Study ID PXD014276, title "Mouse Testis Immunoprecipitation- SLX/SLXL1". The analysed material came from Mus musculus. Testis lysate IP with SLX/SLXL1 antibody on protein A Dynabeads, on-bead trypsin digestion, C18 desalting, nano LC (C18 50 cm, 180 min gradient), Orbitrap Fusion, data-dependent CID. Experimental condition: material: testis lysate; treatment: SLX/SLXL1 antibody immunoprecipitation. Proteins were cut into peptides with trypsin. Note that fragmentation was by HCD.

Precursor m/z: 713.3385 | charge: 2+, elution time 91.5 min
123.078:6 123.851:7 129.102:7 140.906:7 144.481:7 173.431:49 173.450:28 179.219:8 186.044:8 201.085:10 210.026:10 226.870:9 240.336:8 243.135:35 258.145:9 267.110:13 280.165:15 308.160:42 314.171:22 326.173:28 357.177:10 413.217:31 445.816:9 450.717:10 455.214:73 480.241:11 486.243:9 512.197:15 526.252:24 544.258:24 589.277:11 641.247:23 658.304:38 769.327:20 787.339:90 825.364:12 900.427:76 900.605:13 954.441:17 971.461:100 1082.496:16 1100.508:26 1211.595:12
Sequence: [Gln->pyro-Glu]-QTLEAIENMHEK
How sure: 99%
Alternatives: nothing close
Modifications: cyclisation to pyroglutamate on the N-terminus; Formula: C60H96N16O22S; Monoisotopic mass: 1424.6606 Da; Error: +1.3 ppm; Explained intensity: 74%; Measured neutral mass: 1424.662 Da
Peak labels:
129.102 → y1-H2O
243.135 → int LE
258.145 → y2-H2O
267.110 → int HE
308.160 → b3-H2O
314.171 → int LEA
326.173 → b3
357.177 → int IEN
413.217 → y3
450.717 → y7++
455.214 → b4
486.243 → y8++
512.197 → int ENMH
526.252 → b5
544.258 → y4
658.304 → y5
769.327 → y6-H2O
787.339 → y6
900.427 → y7
954.441 → y8-NH3
971.461 → y8
1082.496 → y9-H2O
1100.508 → y9